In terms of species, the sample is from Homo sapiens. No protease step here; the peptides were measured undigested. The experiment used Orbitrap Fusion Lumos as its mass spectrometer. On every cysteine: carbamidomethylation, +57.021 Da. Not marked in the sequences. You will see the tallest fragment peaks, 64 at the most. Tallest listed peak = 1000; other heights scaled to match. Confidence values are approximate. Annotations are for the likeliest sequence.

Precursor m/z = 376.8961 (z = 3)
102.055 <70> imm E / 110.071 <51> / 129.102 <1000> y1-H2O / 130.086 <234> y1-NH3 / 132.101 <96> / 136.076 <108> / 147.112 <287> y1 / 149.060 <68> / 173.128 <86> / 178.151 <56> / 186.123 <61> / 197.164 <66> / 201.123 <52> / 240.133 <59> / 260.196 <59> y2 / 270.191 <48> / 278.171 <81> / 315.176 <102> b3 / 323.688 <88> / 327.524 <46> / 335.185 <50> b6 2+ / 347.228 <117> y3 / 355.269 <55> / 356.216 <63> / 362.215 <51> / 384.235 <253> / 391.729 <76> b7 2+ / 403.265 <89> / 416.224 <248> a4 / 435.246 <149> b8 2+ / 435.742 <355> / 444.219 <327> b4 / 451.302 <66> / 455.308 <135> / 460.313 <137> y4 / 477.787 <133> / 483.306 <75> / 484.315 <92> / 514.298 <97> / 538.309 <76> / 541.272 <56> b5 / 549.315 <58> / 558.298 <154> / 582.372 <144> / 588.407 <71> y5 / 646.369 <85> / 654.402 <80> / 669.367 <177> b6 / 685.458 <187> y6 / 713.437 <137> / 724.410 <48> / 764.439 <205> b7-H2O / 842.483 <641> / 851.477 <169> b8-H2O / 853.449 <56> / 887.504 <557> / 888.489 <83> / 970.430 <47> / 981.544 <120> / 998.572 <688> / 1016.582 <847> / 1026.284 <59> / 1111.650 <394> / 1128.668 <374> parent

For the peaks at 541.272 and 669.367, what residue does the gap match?
The gap amounts to 128.095; the matching residue is lysine (K) at residue mass 128.095.

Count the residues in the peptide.
10 amino acid residues.

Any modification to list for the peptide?
Modifications to report: none.

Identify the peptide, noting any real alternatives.
- GTREPKLSLK - almost certain, 99%

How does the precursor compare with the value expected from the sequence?
Calc. m/z 376.8960, error +0.2 ppm.